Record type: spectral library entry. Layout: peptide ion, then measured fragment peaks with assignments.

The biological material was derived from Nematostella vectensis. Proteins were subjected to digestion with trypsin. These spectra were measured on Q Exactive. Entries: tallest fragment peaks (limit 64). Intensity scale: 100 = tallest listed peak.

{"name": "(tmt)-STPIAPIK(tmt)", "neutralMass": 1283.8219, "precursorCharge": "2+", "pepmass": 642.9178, "mz": [1206.688, 1127.696, 1126.698, 1109.684, 1083.675, 1055.661, 968.630, 924.601, 909.555, 881.561, 867.583, 804.749, 804.416, 796.475, 770.531, 710.455, 699.421, 671.426, 657.447, 633.912, 628.384, 627.399, 624.905, 620.903, 600.390, 586.410, 584.360, 500.319, 497.290, 489.357, 473.327, 471.275, 433.295, 429.283, 428.285, 418.248, 400.238, 390.254, 383.227, 376.274, 374.258, 374.222, 343.252, 317.201, 307.103, 293.708, 289.206, 282.180, 248.180, 230.169, 229.165, 211.143, 188.159, 183.148, 176.159, 175.154, 175.118, 168.065, 158.134, 140.046, 136.075, 133.041, 120.080, 110.071], "intensity": [3, 48, 14, 3, 4, 9, 8, 2, 8, 4, 52, 4, 4, 3, 5, 6, 46, 12, 48, 10, 28, 2, 9, 19, 10, 100, 2, 3, 3, 5, 2, 5, 3, 6, 2, 51, 10, 24, 2, 52, 3, 12, 2, 32, 3, 2, 10, 4, 7, 83, 2, 4, 9, 8, 13, 3, 8, 4, 5, 10, 4, 3, 2, 13], "annotation": ["", "", "", "", "", "", "y7", "", "b7", "a7", "y6", "", "", "b6", "y5", "", "b5", "a5", "y4", "precursor-H2O 2+", "b4", "", "", "", "a4", "y3", "", "", "b3-H2O", "y2", "", "", "", "", "", "b2", "b2-H2O", "a2", "int TPIA", "y1", "", "", "", "b1", "", "", "a1", "int PIA", "", "whole tag", "", "int PI", "", "int PI-CO", "", "", "", "", "", "", "", "", "", ""]}
Posterior probability: 99%